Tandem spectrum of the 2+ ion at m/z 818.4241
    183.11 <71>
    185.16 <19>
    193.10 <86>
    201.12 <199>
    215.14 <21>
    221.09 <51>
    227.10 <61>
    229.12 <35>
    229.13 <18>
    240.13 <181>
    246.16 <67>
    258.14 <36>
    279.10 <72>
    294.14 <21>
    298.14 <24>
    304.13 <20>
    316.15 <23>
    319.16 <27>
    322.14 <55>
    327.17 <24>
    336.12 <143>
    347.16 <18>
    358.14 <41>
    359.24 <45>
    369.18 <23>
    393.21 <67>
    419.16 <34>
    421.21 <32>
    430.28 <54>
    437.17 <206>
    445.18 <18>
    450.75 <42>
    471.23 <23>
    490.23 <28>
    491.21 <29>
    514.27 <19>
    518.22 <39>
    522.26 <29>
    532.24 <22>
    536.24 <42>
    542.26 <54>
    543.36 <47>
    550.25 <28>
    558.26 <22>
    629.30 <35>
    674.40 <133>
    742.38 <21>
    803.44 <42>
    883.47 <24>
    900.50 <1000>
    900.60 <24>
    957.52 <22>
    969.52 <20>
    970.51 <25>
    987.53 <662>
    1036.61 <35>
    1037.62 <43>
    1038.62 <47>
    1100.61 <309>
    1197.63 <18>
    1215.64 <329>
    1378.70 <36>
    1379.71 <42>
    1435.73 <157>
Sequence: VTGYDLSPEMLAIAR (99%)
Modifications: none | Elemental formula: C72H118N18O23S | Error: -0.1 ppm | Backbone bonds with an ion: 12 of 14 | Organism: Chlorobaculum tepidum | Order not shown by the fragments: V1-T2, A14-R15
Peak labels: 900.50 y8+, 987.53 y9+, 1215.64 y11+, 1100.61 y10+, 437.17 int TGYD, 201.12 b2+, 240.13 b3-H2O+, 1435.73 y13+, 336.12 int GYD, 674.40 y6+, 193.10 int GY-CO, 279.10 int YD, 183.11 b2-H2O+, 393.21 a4+, 246.16 y2+, 227.10 int PE, 322.14 int TGY, 430.28 y4+, 542.26 int PEMLA, 221.09 int GY, 543.36 y5+, 359.24 y3+, 803.44 y7+, 536.24 b5+, 1379.71 y12+ 13C, 450.75 y8++, 358.14 int PEM, 518.22 b5-H2O+, 1378.70 y12+, 258.14 b3+, 229.12 int DL, 421.21 b4+, 970.51 y9-NH3+, 298.14 int DLS-H2O, 883.47 y8-NH3+, 316.15 int DLS, 471.23 int PEML, 969.52 y9-H2O+, 304.13 int TGY-H2O, 445.18 int SPEM, 229.13 y2-NH3+, 1197.63 y11-H2O+

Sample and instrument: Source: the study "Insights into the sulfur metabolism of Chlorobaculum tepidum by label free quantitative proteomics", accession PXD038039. Taxon: Chlorobaculum tepidum TLS. Sample details: material: whole cell lysate; time: 20 hours post incubation. The peptides result from digestion with trypsin. MS2 fragmentation method: HCD.